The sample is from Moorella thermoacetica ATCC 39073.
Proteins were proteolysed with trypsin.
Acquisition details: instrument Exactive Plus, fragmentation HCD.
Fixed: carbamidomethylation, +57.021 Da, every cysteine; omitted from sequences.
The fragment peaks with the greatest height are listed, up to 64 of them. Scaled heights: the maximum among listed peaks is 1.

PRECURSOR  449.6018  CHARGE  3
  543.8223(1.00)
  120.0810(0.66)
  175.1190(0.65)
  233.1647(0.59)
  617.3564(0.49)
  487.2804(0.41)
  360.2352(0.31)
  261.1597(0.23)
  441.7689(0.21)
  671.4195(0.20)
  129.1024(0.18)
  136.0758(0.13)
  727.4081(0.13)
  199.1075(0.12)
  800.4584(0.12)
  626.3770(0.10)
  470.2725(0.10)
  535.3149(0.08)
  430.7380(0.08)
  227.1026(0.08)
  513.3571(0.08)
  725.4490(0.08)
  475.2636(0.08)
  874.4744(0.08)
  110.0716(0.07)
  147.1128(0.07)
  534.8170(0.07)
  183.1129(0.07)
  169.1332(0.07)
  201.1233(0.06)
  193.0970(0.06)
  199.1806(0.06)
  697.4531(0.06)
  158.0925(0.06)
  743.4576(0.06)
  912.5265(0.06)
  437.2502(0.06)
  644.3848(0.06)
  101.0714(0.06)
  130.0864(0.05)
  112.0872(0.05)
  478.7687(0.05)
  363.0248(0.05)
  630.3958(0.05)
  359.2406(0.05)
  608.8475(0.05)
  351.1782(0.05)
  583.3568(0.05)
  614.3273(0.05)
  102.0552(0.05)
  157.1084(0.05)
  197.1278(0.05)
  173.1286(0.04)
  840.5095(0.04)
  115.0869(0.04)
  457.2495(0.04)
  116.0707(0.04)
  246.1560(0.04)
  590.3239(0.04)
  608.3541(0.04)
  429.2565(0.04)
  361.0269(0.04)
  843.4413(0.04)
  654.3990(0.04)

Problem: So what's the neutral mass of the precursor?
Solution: It is 1345.784 Da, since (m/z − 1.00728) × 3 gives that value.

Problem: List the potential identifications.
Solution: LFILQTRN[+0.9840]GKR (near certain)

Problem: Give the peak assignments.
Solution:
101.0714: Q immonium
112.0872: R-NH3 immonium
120.0810: F immonium
157.1084: y1-H2O
158.0925: y1-NH3
175.1190: y1
233.1647: a2
261.1597: b2
360.2352: y3
430.7380: y7²⁺
457.2495: y4-H2O
475.2636: y4
478.7687: y8-NH3²⁺
487.2804: y8²⁺
534.8170: y9-H2O²⁺
535.3149: y9-H2O²⁺+i
543.8223: y9²⁺
608.3541: y10-H2O²⁺
608.8475: y10-NH3²⁺
617.3564: y10²⁺
843.4413: y7-NH3